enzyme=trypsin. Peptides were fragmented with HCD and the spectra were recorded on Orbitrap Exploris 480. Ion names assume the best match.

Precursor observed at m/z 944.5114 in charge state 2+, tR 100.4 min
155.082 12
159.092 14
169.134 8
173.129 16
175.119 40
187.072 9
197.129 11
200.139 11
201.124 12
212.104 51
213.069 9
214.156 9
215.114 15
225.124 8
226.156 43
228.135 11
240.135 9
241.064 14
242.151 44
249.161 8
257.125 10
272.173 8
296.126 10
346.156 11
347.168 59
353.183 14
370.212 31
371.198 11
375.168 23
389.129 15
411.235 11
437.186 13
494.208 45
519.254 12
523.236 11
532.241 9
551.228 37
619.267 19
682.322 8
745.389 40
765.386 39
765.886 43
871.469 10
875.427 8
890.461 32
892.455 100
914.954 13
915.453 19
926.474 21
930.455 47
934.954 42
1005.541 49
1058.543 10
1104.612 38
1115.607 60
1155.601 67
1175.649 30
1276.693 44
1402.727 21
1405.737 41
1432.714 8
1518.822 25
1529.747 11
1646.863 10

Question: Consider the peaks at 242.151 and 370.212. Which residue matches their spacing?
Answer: The interval measures 128.061 and matches glutamine (Q), residue mass 128.059.

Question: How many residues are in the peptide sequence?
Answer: 17 residues in total.

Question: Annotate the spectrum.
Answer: 892.455 [y8] | 1005.541 [y9] | 242.151 [b2] | 1276.693 [y12] | 1405.737 [y13] | 175.119 [y1] | 1104.612 [y10] | 370.212 [b3] | 1175.649 [y11] | 1518.822 [y14] | 353.183 [b3-NH3] | 519.254 [y5] | 214.156 [a2] | 682.322 [y6] | 225.124 [b2-NH3] | 875.427 [y8-NH3]

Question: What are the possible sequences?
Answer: LQQLETAVLPLYGDTAR
How sure: 0.99

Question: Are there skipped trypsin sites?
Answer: Zero missed sites.

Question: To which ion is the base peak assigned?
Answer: m/z 892.455 corresponds to y8, i.e. the last 8 residues (PLYGDTAR), charge 1+.